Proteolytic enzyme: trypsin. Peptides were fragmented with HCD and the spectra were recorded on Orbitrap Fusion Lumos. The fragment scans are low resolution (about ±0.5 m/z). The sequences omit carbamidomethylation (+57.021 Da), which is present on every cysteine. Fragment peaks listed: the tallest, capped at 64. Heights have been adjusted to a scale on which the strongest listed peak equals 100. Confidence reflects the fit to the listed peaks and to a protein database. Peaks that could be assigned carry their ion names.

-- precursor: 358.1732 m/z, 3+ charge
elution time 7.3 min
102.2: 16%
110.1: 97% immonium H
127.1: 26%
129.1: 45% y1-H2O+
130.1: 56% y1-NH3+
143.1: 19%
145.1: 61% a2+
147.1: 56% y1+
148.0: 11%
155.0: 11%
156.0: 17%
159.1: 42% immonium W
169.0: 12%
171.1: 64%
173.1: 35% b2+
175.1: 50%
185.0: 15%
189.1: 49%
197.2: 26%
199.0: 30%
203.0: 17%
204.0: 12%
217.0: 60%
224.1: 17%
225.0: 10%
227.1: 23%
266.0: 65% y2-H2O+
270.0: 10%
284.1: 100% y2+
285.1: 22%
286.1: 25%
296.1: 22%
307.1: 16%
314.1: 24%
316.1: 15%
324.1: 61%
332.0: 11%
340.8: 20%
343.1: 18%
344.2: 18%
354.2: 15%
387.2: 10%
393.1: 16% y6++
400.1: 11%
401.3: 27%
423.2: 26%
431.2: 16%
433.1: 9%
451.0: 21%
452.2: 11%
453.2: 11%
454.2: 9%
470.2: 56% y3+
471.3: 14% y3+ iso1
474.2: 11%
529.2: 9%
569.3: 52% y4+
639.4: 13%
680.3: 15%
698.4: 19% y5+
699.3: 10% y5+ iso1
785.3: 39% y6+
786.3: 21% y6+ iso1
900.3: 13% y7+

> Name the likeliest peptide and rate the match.
ATDSEVWHK
Confidence in the match: 0.99